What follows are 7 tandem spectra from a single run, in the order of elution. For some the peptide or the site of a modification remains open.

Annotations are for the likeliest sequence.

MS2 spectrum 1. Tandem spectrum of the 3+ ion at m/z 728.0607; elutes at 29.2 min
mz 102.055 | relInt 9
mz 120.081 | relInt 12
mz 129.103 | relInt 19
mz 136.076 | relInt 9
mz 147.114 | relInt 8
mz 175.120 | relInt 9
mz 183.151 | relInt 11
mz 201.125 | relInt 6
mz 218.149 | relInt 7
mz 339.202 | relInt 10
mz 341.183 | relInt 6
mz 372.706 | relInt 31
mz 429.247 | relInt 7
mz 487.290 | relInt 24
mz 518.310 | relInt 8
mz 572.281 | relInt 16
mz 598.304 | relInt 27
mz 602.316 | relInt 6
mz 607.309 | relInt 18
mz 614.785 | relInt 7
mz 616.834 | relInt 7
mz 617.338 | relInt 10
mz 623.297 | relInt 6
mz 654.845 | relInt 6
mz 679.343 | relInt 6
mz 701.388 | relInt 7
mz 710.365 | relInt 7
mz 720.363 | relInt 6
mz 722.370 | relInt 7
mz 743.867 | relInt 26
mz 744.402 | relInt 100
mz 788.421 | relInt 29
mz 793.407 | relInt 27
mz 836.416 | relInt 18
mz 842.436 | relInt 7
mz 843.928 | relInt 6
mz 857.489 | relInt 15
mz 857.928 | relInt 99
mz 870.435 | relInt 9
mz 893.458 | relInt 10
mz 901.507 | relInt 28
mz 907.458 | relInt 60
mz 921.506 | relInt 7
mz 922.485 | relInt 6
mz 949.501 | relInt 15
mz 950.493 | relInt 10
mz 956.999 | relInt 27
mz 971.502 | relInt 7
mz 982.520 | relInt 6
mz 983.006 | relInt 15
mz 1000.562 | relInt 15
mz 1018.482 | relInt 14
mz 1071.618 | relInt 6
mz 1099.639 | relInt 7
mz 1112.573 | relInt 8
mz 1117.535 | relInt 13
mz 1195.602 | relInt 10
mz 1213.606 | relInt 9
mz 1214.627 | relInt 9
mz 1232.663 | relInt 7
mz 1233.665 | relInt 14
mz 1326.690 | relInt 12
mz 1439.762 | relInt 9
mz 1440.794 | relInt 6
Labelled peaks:
y1 +K: 147.114
y2 +A: 218.149
y8: 901.507
y11 +PAY: 1232.663
y11^2: 616.834
b7: 836.416
b8 +L: 949.501
b17^2: 982.520
y1-H2O: 129.103
y2-NH3: 201.125
b13-NH3^2: 710.365
b14-NH3^2: 788.421
E immonium: 102.055
F immonium: 120.081
Y immonium: 136.076
y11^2 13C: 617.338
y11 13C: 1233.665
Leading candidate: RFFEAGQLPAYVGREIEAK isolated at M+1
Chance of being right: 75%
Precursor neutral mass: 2181.160 Da (M+1 peak)

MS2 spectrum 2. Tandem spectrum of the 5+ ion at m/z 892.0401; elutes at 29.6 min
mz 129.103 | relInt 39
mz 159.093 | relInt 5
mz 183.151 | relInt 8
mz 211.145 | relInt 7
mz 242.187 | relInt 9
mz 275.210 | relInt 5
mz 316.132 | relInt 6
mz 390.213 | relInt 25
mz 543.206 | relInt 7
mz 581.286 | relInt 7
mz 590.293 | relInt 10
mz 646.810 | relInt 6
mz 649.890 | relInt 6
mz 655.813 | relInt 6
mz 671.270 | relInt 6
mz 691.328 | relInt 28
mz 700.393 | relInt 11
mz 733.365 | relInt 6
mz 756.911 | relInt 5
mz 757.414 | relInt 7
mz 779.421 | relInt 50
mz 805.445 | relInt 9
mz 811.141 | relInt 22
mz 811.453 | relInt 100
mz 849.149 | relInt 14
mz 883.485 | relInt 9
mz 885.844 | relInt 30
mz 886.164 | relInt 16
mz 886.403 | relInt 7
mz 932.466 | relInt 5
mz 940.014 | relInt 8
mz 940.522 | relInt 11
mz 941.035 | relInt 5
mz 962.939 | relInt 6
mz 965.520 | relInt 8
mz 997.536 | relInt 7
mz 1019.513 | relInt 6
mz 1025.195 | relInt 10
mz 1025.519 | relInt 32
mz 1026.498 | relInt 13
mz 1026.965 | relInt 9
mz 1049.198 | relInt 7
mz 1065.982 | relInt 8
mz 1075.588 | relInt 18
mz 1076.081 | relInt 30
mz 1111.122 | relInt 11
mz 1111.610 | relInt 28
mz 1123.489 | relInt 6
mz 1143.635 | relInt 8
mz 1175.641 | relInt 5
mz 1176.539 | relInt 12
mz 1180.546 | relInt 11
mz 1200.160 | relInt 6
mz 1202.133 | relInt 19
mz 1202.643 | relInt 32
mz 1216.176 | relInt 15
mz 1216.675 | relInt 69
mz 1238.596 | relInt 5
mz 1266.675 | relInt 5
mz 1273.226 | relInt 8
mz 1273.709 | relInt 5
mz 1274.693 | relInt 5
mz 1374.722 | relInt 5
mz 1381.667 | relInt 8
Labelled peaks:
y6: 779.421
y6^2: 390.213
y8 +SV: 965.520
y17^2: 1075.588
y20^2 +PGV: 1202.133
y26^3: 1025.519
y27^3 +A: 1049.198
b6: 733.365
b10^2: 590.293
b11^2 +M: 655.813
b12 +A: 1381.667
b12^2: 691.328
b17^2: 962.939
b18^2 +Q: 1026.965
b10-H2O^2: 581.286
b11-H2O^2: 646.810
W immonium: 159.093
y17^2 13C: 1076.081
y20^2 13C: 1202.643
Leading candidate: AKHHQMPVYSMAPDN(deam)TDQPGVWQERPVEFLSVPEQLHR isolated at M+1
Chance of being right: 35%
Close rivals: AKHHQMPVYSMAPDNTDQ(deam)PGVWQERPVEFLSVPEQLHR isolated at M+1, 15%; AKHHQMPVYSMAPDNTDQPGVWQERPVEFLSVPEQLHR isolated at M+2, 5%
Precursor neutral mass: 4455.164 Da (M+1 peak)

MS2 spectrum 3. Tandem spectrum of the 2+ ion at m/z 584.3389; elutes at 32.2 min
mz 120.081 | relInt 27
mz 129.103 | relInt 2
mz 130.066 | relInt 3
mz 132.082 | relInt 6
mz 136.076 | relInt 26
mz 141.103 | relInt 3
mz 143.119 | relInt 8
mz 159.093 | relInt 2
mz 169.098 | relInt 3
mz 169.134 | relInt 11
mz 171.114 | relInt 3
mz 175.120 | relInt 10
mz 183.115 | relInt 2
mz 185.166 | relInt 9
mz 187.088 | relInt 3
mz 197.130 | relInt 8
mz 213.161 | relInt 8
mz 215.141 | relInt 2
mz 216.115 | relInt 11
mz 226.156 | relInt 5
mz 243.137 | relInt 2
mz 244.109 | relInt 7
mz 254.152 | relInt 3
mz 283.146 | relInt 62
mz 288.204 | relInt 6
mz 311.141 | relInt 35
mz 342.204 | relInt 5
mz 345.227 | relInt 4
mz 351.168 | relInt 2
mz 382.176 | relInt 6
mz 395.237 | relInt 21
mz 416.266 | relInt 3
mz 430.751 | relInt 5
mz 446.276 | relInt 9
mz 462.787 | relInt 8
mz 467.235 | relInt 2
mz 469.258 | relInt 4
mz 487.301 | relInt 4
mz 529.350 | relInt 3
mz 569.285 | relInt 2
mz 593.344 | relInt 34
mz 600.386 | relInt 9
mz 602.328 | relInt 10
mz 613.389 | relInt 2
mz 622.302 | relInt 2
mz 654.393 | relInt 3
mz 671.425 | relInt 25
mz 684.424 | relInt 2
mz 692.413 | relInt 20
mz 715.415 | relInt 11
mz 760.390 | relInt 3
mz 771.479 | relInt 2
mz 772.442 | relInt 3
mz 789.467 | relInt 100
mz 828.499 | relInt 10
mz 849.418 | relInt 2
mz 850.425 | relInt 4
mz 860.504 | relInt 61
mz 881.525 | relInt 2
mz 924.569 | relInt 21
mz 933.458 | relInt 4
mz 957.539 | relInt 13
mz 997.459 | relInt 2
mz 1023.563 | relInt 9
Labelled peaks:
y1 +R: 175.120
y2 +L: 288.204
y3 +Q: 416.266
y4 +L: 529.350
y5 +A: 600.386
y6 +A: 671.425
y9 +AT(-h2o)V: 924.569
y9^2: 462.787
b2 +GW: 244.109
y6-NH3: 654.393
a2: 216.115
W immonium: 159.093
Leading candidate: GWAT(-h2o)VAALQLR
Chance of being right: 85%
Precursor neutral mass: 1166.663 Da

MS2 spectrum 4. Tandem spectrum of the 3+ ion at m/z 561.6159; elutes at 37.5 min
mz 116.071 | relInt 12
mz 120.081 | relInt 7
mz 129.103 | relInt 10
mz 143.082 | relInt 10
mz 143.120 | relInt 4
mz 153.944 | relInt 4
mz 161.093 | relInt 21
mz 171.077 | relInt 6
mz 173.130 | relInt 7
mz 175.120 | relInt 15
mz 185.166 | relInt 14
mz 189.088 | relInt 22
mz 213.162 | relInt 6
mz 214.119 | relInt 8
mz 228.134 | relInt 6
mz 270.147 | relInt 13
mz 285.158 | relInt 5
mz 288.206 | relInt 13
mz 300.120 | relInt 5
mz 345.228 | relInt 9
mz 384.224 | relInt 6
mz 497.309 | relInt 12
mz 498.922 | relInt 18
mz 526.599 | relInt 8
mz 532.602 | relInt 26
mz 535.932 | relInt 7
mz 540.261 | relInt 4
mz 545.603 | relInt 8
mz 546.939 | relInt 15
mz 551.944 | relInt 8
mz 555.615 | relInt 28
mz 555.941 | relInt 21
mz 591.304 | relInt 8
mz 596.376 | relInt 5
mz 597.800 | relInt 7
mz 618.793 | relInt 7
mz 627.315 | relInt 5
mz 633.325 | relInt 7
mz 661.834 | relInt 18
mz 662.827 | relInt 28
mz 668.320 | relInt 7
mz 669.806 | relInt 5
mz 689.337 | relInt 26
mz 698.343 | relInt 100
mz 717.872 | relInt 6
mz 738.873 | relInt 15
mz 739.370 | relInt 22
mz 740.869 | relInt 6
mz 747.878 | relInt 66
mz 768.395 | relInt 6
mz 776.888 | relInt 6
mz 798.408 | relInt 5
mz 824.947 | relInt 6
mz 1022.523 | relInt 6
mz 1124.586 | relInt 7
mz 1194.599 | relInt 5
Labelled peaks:
y1 +R: 175.120
y2 +L: 288.206
y3 +G: 345.228
y12^2: 627.315
y13^2 +A: 662.827
y14^2 +A: 698.343
y15^2 +V: 747.878
y15^3: 498.922
y16^2 +T: 798.408
y16^3: 532.602
b2 +ST: 189.088
y12-NH3^2: 618.793
y14-H2O^2: 689.337
y15-H2O^2: 738.873
y15-NH3^2: 739.370
b2-H2O: 171.077
b3-H2O: 270.147
a2: 161.093
precursor-H2O^3: 555.615
precursor-NH3^3: 555.941
AA internal: 143.082
NL internal: 228.134
Leading candidate: STVAANLAAGLAMEGLR, carrying a calcium ion in place of two protons (+37.947 Da) at an undetermined site
Chance of being right: 90%
Precursor neutral mass: 1681.826 Da

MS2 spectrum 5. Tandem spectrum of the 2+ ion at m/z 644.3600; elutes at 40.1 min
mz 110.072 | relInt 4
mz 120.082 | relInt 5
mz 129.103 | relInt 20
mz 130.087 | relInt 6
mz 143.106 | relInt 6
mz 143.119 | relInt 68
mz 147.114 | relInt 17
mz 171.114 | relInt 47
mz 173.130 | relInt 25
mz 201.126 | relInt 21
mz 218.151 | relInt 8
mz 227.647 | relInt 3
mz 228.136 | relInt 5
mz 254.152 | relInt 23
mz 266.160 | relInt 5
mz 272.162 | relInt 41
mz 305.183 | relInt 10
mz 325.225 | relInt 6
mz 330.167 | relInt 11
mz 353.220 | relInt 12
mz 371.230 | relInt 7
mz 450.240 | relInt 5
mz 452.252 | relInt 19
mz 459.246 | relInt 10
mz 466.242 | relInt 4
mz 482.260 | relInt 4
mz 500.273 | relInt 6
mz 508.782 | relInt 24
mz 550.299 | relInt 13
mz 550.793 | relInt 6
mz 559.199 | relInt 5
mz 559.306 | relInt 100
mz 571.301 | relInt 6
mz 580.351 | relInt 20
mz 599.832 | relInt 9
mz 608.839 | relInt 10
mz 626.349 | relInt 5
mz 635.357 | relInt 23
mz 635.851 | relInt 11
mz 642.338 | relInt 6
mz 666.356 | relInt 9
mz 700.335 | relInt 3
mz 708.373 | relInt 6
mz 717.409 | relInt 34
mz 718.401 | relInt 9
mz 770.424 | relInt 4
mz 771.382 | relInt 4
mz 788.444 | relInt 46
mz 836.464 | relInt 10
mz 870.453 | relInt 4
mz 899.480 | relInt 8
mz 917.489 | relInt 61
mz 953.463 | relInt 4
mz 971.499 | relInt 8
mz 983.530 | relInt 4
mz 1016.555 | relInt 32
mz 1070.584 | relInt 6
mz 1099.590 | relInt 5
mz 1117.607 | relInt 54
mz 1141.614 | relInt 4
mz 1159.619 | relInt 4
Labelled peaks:
y1 +K: 147.114
y2 +A: 218.151
y3 +S: 305.183
y4 +F: 452.252
y5 +K: 580.351
y6 +H: 717.409
y7 +A: 788.444
y8 +E: 917.489
y8^2: 459.246
y9 +V: 1016.555
y9^2: 508.782
y10 +T: 1117.607
y10^2: 559.306
y11^2 +V: 608.839
b2 +AV: 171.114
b3 +T: 272.162
b4 +V: 371.230
b5 +E: 500.273
b7 +AH: 708.373
b8 +K: 836.464
b9 +F: 983.530
b11 +SA: 1141.614
y1-H2O: 129.103
y1-NH3: 130.087
y2-NH3: 201.126
y8-H2O: 899.480
y8-H2O^2: 450.240
y10-H2O: 1099.590
y10-H2O^2: 550.299
y10-NH3^2: 550.793
y11-H2O^2: 599.832
b3-H2O: 254.152
b4-H2O: 353.220
b5-H2O: 482.260
a2: 143.119
precursor-H2O^2: 635.357
precursor-NH3^2: 635.851
HK internal: 266.160
TVE internal: 330.167
EAHK internal: 466.242
H immonium: 110.072
F immonium: 120.082
Leading candidate: AVTVEAHKFSAK
Chance of being right: 99%
Precursor neutral mass: 1286.705 Da
Peptide ends: one end was not made by the enzyme

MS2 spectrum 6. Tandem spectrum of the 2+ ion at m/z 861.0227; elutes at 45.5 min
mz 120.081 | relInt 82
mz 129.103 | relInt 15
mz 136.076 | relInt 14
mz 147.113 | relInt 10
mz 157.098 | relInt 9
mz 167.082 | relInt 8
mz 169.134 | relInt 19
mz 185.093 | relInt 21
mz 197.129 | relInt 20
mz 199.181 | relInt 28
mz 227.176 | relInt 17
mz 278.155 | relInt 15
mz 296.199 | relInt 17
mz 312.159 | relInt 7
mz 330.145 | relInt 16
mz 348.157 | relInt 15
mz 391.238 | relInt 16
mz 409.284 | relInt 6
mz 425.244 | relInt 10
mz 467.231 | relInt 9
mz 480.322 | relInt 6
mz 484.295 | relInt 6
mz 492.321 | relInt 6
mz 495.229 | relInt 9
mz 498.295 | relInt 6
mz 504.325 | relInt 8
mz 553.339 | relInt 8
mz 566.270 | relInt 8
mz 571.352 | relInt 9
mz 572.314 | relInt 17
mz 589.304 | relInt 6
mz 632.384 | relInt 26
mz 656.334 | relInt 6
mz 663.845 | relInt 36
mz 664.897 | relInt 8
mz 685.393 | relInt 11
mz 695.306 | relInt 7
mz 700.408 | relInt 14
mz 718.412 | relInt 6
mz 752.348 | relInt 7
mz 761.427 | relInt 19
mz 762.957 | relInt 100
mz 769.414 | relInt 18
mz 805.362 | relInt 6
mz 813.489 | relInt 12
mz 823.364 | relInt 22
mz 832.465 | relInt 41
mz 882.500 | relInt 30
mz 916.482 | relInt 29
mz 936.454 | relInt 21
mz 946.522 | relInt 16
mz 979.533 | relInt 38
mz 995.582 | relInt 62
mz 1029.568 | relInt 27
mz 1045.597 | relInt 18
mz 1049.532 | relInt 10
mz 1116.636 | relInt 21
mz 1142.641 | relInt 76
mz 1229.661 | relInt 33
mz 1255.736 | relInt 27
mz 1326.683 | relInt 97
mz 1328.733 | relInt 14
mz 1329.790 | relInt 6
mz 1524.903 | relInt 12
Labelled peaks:
y1 +K: 147.113
y9: 946.522
y10 +V: 1045.597
y11 +A: 1116.636
y13^2 +VL: 664.897
y15 +PV: 1524.903
y15^2: 762.957
b2 +PV: 197.129
b5 +PVV: 492.321
y1-H2O: 129.103
a2: 169.134
Leading candidate: PVPVVLAVTKEEAAGIK
Chance of being right: 80%
Precursor neutral mass: 1720.031 Da

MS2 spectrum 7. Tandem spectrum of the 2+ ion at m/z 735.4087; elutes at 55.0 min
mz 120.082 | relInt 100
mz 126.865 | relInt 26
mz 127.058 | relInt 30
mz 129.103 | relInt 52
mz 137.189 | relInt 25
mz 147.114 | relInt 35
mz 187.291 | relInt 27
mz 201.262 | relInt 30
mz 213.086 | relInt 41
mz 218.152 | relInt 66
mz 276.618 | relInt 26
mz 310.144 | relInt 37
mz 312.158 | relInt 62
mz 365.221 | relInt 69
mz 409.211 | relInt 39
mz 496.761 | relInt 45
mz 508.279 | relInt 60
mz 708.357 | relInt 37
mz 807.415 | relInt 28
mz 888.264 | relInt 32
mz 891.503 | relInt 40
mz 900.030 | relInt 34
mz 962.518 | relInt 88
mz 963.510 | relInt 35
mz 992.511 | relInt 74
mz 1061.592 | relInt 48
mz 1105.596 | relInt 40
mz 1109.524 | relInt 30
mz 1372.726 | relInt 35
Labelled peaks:
y1 +K: 147.114
y2 +A: 218.152
y3 +F: 365.221
y8: 891.503
y9 +A: 962.518
y10 +V: 1061.592
y13 +PDV: 1372.726
b3 +PPD: 310.144
b4 +V: 409.211
b5 +V: 508.279
b7 +AE: 708.357
b8 +V: 807.415
b10 +NA: 992.511
b11 +I: 1105.596
y1-H2O: 129.103
PDV internal: 312.158
F immonium: 120.082
Leading candidate: PPDVVAEVNAIFAK
Chance of being right: 99%
Precursor neutral mass: 1468.803 Da
Peptide ends: one end was not made by the enzyme

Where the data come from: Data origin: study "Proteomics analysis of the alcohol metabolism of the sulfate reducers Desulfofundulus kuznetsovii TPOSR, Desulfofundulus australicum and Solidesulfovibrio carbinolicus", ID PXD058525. Experimental condition: material: cells; genotype: wild type; treatment: electron donor: ethanol; dose: 20 mM; medium: sulfate basal medium with cobalt and vitamin B12; time: mid-exponential phase. Peptides were generated by digestion with trypsin. Setup: Orbitrap Exploris 480, HCD.